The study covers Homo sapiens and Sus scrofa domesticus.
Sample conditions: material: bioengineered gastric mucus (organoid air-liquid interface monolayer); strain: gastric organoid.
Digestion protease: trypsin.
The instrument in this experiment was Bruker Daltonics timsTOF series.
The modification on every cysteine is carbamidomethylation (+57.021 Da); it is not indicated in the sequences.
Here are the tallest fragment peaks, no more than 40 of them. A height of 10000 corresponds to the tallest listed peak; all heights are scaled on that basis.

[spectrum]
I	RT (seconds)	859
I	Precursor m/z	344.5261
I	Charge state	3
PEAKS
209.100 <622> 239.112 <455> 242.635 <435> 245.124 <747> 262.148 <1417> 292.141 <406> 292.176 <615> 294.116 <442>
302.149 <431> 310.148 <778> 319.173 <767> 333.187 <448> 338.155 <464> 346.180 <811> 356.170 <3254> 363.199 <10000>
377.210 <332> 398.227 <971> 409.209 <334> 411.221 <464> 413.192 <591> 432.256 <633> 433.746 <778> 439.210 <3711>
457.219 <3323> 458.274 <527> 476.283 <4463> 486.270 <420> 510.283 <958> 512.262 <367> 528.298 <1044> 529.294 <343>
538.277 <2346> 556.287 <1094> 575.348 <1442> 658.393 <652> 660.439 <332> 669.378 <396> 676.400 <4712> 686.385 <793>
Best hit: FAHTVITSR, 99%
Mods: none
Chemical formula: C46H74N14O13
Monoisotopic mass: 1030.5560 Da
Precursor mass error: +0.5 ppm
Explained intensity: 77%
Bond coverage: 5 of 8
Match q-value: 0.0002
Precursor neutral mass: 1030.556 Da
Order taken from the database: F1-H3, S8-R9
Fragment assignments: y_3 at 363.199, y_6 at 676.400, y_4 at 476.283, b_4-18 at 439.210, b_4 at 457.219, b_3 at 356.170, b_5-18 at 538.277, y_5 at 575.348, y_2 at 262.148, b_5 at 556.287, y_7-18(2+) at 398.227, y_8-18(2+) at 433.746, y_2-17 at 245.124, y_6-18 at 658.393, y_4-18 at 458.274, b_3-18 at 338.155, HT internal at 239.112, b_6 at 669.378